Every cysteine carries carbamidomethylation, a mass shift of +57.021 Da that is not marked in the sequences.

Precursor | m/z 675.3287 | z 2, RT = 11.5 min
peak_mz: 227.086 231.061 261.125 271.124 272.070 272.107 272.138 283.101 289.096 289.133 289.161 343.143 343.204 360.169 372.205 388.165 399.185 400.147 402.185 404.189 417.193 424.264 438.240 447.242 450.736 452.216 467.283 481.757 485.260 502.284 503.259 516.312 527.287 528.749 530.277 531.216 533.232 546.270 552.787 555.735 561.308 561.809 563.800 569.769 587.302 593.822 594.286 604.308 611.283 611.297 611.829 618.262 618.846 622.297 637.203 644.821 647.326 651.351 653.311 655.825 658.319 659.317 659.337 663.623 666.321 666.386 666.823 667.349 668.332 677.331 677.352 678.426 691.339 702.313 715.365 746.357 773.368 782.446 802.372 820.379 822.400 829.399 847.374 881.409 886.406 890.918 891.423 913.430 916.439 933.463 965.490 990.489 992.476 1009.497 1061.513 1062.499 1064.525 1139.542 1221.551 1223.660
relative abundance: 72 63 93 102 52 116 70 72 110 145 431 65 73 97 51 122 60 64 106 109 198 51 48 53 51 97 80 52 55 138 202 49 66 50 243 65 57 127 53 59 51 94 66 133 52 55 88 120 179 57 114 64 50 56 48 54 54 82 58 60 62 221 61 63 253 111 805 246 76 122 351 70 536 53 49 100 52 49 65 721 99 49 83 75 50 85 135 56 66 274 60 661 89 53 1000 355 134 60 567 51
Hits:
1. KCAGLESTVDNR (99%)
Formula: C53H92N18O21S
Theoretical neutral mass: 1348.6405 Da
Matched intensity: 58%
Backbone bonds with an ion: 10 of 11
What each peak is:
- b2-H2O, 271.124
- b2-NH3, 272.107
- y2-NH3, 272.138
- int. CAG, 289.096
- b2, 289.133
- y2, 289.161
- b3-NH3, 343.143
- b3, 360.169
- b4-H2O, 399.185
- y7-NH3^2+, 402.185
- y3, 404.189
- b4, 417.193
- a5, 502.284
- y4, 503.259
- b5, 530.277
- y5, 604.308
- y11^2+, 611.283
- b6, 659.317
- prec-H2O^2+, 666.321
- prec-NH3^2+, 666.823
- y6, 691.339
- b7, 746.357
- y7-H2O, 802.372
- y7, 820.379
- b8-H2O, 829.399
- y8-NH3, 916.439
- y8, 933.463
- y9, 990.489
- b10, 1061.513
- y11, 1221.551

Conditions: The sample material stems from Adineta vaga. Experimental condition: material: whole animal soluble protein extract. The protease used was trypsin. Measured on timsTOF Pro.